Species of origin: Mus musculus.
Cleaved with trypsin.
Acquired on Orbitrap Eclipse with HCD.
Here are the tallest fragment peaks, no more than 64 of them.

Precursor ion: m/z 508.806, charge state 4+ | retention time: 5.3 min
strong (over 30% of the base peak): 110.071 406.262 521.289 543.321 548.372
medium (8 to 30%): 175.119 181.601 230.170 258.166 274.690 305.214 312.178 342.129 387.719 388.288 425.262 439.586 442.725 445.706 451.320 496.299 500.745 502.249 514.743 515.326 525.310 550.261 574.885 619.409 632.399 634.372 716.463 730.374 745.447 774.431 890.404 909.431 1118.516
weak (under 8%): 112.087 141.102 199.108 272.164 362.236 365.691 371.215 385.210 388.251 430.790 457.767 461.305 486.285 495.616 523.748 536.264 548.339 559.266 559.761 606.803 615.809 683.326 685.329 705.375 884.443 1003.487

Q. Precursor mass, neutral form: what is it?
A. The neutral mass is 2031.195 Da, from (m/z − 1.00728) × 4.

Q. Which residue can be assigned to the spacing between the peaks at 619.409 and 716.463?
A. The residue matching the gap of 97.054 is proline (P), residue mass 97.053.

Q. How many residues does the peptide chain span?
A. Number of residues: 10.

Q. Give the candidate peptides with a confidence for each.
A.
1. (tmtpro)-THPEDK(tmtpro)PAPK(tmtpro) | firm

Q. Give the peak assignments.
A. 548.372 -> y2; 543.321 -> b2; 406.262 -> b1; 110.071 -> imm(H); 716.463 -> y4; 305.214 -> whole tag; 515.326 -> a2; 274.690 -> y2²⁺; 342.129 -> internal PED; 442.725 -> b5²⁺; 451.320 -> y1; 574.885 -> y5²⁺; 745.447 -> y8²⁺; 525.310 -> b2-H2O; 619.409 -> y3; 774.431 -> internal PEDK(tmtpro); 632.399 -> y6²⁺; 439.586 -> b6³⁺; 548.339 -> internal DK(tmtpro); 272.164 -> b2²⁺; 495.616 -> b8³⁺; 385.210 -> b4²⁺; 884.443 -> b5

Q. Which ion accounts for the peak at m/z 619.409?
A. At m/z 619.409: y3, corresponding to the last 3 residues (APK), charge 1+.

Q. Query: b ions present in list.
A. b1, b2, b4, b5, b6 and b8.

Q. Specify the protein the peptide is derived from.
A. 5'-3' exoribonuclease 2 (Xrn2, Q9DBR1), residues 63 to 72.

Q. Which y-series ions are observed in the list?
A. y1, y2, y3, y4, y5, y6 and y8.